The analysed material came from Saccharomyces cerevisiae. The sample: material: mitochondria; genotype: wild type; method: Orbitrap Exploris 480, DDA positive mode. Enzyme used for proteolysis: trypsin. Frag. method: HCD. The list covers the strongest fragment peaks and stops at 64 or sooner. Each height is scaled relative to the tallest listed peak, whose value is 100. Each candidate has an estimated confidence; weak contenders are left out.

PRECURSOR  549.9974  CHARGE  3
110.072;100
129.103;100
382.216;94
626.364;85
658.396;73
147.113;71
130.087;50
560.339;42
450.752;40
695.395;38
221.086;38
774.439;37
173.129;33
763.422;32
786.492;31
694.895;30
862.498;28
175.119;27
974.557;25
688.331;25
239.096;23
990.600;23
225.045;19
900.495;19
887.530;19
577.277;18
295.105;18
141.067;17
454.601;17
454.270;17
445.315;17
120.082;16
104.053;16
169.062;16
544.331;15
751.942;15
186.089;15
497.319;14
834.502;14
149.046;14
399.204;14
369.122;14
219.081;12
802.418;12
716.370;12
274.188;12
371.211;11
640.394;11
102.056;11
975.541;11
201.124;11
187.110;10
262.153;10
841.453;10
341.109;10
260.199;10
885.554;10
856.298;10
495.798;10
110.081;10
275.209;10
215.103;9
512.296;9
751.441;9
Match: RVAGIEHVKPPGFIK
Confidence in the match: firm
Other possibilities: none found
Modified residues: none
Formula: C77H126N22O18
Share of listed intensity explained: 56%
Backbone bonds with an ion: 8 of 14
Organism: Saccharomyces cerevisiae
Neutral mass: 1646.970 Da
Fragment ions:
* 102.056 = immonium E
* 110.072 = immonium H
* 120.082 = immonium F
* 129.103 = y1-H2O
* 130.087 = y1-NH3
* 147.113 = y1
* 260.199 = y2
* 382.216 = b7++
* 399.204 = int(PPGF)
* 495.798 = b9++
* 497.319 = b5
* 544.331 = b10++
* 626.364 = b6
* 658.396 = y6
* 694.895 = b13++
* 695.395 = b13++ 13C
* 751.441 = b14++
* 751.942 = b14++ 13C
* 763.422 = b7
* 786.492 = y7
* 834.502 = a8
* 862.498 = b8
* 885.554 = y8
* 990.600 = b9